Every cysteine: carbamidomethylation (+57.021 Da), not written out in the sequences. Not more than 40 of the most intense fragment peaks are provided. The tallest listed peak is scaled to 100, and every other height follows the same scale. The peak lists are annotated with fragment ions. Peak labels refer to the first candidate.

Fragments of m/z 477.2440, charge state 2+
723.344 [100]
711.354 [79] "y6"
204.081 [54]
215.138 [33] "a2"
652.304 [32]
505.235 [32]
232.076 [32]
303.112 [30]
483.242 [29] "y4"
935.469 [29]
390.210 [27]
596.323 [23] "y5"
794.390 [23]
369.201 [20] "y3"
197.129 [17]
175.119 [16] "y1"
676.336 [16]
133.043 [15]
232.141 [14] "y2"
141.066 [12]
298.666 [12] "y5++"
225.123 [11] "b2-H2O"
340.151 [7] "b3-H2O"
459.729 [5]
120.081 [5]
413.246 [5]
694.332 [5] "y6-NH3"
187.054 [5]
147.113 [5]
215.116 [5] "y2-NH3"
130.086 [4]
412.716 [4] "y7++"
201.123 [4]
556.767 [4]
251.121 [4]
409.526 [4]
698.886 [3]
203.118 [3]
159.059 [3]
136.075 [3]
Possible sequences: {"ELDLNHGR": "near certain, 99%"}
Mods: none
Calculated mass: 952.4726 Da
Share of listed intensity explained: 35%
Bonds covered: 7 of 7
Residues whose order the peaks leave open: none

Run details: The study covers Spodoptera frugiperda and Trichoplusia ni. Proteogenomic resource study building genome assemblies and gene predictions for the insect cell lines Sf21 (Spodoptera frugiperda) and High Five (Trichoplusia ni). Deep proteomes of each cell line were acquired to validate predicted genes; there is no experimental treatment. Enzymatic digestion was performed using trypsin. These are deconvoluted peaks, so an ion of higher charge, the precursor included, can appear at its 1+ m/z.